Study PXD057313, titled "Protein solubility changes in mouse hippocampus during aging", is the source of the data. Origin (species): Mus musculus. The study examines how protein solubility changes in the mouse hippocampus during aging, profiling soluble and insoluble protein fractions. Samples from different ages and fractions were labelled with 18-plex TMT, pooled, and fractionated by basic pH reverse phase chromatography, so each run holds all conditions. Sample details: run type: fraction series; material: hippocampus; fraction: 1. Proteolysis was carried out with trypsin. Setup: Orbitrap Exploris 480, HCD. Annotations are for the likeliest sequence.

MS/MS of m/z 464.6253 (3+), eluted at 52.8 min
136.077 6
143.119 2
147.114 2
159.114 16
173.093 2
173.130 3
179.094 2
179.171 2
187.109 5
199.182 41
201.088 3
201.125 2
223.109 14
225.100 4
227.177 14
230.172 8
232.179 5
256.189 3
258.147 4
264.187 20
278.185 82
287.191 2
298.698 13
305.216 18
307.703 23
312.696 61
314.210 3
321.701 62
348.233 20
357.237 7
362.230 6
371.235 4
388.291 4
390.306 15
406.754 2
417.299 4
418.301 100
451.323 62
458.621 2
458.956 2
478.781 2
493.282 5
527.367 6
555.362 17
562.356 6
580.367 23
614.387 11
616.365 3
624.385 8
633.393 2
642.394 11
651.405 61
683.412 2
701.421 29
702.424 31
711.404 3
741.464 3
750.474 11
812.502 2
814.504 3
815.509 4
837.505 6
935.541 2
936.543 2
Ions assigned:
159.114 internal-SV-CO
173.093 internal-AE-CO
187.109 internal-SV
201.088 internal-AE
225.100 internal-HS
258.147 internal-SVA
278.185 b2++
305.216 whole tag
312.696 b3-H2O++
321.701 b3++
362.230 b4-H2O++
371.235 b4++
390.306 a1+
406.754 b5++
418.301 b1+
451.323 y1+
458.621 prec-H2O+++
458.956 prec-H2O+++ iso1
478.781 y6-H2O++
527.367 a2+
555.362 b2+
562.356 y2-H2O+
580.367 y2+
624.385 b3-H2O+
633.393 y3-H2O+
642.394 b3+
651.405 y3+
741.464 b4+
750.474 y4+
812.502 b5+
837.505 y5+
Top candidate: (+304.21)-LHSVAEK(+304.21)
Posterior probability: 99%
PTMs: a TMTpro tag on the N-terminus and a TMTpro tag on K7
Chemical formula: C50[13C]14H108N12[15N]4O17
Intensity explained: 67%
Bond coverage: 6 of 6
Source protein: Rap guanine nucleotide exchange factor-like 1 (Rapgefl1, Q68EF8)